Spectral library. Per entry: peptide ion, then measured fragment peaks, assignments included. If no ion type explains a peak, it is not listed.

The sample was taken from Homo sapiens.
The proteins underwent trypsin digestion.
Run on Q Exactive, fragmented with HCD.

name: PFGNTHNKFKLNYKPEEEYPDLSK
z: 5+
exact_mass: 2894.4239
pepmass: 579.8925
peak_list:
  102.055: 11  # E immonium
  110.071: 11  # H immonium
  120.081: 17  # F immonium
  129.102: 37  # y1-H2O
  130.086: 11  # y1-NH3
  136.075: 90  # Y immonium
  147.113: 18  # y1
  199.108: 8  # internal PE-CO
  213.087: 28  # internal PD
  216.134: 7  # y2-H2O
  217.133: 37  # a2
  227.102: 14  # internal PE
  234.145: 23  # y2
  245.128: 10  # b2
  280.157: 34  # y5^2+
  326.171: 11  # internal PDL
  347.229: 29  # y3
  356.145: 8  # internal PEE
  361.689: 5  # y6^2+
  413.202: 8  # internal PDLS
  462.255: 15  # y4
  485.187: 7  # internal PEEE
  541.297: 6  # y5-H2O
  559.307: 100  # y5
  586.304: 8  # b10^2+
  603.777: 6  # y10^2+
  682.345: 7  # b17^3+
  722.369: 20  # y6
  725.358: 18  # b18^3+
  781.396: 5  # b13^2+
  781.899: 7  # b13^2+ 13C
  806.377: 5  # y13^2+
  845.447: 6  # b14^2+
  851.412: 9  # y7
  980.454: 6  # y8
  1206.551: 16  # y10
Certainty: 0.99